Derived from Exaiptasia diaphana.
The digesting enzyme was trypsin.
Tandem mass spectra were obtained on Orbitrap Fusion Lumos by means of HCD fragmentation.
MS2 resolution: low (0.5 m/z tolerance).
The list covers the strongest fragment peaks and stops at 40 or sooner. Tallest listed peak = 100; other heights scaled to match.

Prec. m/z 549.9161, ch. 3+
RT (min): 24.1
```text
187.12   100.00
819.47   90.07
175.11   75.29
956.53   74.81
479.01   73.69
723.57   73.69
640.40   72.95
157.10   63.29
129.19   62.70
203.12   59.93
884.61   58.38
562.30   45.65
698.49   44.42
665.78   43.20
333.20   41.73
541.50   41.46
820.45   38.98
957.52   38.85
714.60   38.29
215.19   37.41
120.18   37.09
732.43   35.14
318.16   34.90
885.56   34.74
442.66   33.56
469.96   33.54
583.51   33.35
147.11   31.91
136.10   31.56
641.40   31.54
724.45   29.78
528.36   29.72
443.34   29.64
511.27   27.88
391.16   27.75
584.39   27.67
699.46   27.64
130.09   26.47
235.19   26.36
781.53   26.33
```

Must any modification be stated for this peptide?
No modifications to list.

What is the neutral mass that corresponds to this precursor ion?
Mass (neutral) 1646.726 Da, computed as (m/z − 1.00728) × 3.

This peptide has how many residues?
15 residues.

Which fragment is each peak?
333.20 y3; 562.30 y5; 732.43 y7; 819.47 y8; 956.53 y9; 479.01 y9(2+); 528.36 y10(2+); 665.78 y12(2+); 723.57 y13(2+); 203.12 b2; 318.16 b3; 175.11 y1 or a2; 120.18 imm F; 820.45 y8 isotope; 957.52 y9 isotope

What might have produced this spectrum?
1. SDDFQVHSAVNDASR	confident